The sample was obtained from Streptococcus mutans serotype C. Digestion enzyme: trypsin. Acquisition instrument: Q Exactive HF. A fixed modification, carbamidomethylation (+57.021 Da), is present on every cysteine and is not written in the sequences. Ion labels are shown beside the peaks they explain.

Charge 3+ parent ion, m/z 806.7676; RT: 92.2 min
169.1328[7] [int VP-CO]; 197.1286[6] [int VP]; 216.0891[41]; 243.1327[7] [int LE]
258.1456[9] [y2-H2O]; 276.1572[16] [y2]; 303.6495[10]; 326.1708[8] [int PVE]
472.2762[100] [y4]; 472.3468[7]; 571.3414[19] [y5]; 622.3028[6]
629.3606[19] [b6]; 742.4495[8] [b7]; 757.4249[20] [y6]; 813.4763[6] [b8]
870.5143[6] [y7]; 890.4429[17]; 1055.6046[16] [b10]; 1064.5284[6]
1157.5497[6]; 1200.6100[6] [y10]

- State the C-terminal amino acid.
  Lysine, symbol K.

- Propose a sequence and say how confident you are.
  AIKTTNLALEYSDQLWVPVEK [firm]

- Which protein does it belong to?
  2,3-bisphosphoglycerate-dependent phosphoglycerate mutase (gpmA, P59161), residues 61 to 81.

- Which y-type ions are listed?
  y2, y4, y5, y6, y7 and y10.